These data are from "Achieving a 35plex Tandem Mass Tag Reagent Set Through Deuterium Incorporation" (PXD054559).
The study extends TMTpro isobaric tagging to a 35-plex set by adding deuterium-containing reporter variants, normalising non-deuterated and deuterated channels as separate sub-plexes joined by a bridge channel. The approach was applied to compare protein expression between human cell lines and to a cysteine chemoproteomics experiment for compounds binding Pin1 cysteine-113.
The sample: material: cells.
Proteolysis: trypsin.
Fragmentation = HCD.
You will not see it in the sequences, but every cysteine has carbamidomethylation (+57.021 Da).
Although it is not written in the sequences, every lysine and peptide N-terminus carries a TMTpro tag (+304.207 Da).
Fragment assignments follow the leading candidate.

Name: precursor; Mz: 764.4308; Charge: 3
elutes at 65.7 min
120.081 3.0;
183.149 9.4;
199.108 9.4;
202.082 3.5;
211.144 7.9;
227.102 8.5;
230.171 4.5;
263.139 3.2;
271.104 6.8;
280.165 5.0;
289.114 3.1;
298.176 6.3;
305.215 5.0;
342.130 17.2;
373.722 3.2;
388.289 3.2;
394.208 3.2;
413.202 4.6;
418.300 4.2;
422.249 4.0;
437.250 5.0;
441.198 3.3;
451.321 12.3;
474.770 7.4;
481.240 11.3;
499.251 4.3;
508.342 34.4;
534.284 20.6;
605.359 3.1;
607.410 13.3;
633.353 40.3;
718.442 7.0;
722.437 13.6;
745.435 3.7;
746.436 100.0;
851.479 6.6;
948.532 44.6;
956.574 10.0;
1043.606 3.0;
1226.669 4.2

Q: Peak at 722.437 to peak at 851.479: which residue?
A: Gap of 129.042 observed, consistent with residue mass 129.043 for glutamate (E).

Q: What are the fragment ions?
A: 451.32 = y1 +K | 508.34 = y2 +G | 607.41 = y3 +V | 722.44 = y4 +D | 851.48 = y5 +E | 948.53 = y6 +P | 474.77 = y6^2 | 534.28 = b2 +ND | 633.35 = b3 +V | 746.44 = b4 +L | 956.57 = b6 +PL | 1043.61 = b7 +S | 1226.67 = b9-H2O | 605.36 = a3 | 718.44 = a4 | 183.15 = LP-CO internal | 199.11 = PE-CO internal | 202.08 = SN internal | 211.14 = LP internal | 227.10 = PE internal | 271.10 = SNS-H2O internal | 280.17 = PLS-H2O internal | 289.11 = SNS internal | 298.18 = PLS internal | 342.13 = PED internal | 413.20 = SVPE internal | 441.20 = VPED internal | 499.25 = PLSNS internal | 305.22 = cleaved tag

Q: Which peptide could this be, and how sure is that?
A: NDVLPLSNSVPEDVGK [secure]

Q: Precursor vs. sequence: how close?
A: The m/z calculates to 764.4295, so the error is +1.7 ppm.

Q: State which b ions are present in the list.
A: b2, b3, b4, b6 and b7.

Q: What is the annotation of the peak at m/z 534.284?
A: That peak, m/z 534.284, is b2: the first 2 residues (ND), charge 1+.